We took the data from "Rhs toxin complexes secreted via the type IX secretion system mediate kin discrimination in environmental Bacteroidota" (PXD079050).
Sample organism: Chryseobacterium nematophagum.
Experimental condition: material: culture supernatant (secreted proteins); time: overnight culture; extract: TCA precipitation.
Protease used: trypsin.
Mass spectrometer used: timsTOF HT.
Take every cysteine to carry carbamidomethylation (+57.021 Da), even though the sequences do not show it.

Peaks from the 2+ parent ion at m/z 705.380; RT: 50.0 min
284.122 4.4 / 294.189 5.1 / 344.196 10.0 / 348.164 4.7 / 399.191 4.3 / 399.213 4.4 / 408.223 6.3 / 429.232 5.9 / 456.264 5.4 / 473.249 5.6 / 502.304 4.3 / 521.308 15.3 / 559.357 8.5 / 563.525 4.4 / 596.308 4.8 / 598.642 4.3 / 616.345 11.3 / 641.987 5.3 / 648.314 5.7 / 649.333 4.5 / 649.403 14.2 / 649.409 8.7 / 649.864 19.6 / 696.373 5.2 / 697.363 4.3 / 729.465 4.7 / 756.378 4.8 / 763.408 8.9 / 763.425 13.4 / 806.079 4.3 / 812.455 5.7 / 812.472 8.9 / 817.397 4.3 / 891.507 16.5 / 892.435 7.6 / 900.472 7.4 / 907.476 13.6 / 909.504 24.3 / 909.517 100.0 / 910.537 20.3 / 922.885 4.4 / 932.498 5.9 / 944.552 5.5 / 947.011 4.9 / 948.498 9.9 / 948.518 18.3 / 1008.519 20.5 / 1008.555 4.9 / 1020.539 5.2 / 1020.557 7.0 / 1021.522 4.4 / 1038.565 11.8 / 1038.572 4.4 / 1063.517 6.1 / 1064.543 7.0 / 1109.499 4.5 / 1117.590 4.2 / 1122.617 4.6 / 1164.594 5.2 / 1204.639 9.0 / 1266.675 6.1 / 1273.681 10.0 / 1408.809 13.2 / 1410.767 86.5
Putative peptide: (-17.03)-QIFEPYKINFK - 0.99
PTMs: cyclisation to pyroglutamate on the N-terminus
Monoisotopic mass: 1408.7391 Da
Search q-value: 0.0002
Ion assignments: 344.196 is a3, 408.223 is y3, 502.304 is internal PYKI, 521.308 is y4, 616.345 is internal PYKIN, 649.403 is y5, 649.864 is y10^2, 696.373 is prec-H2O^2, 763.408 is internal PYKINF, 812.472 is y6, 909.517 is y7, 1020.557 is y8-H2O, 1021.522 is y8-NH3, 1038.565 is y8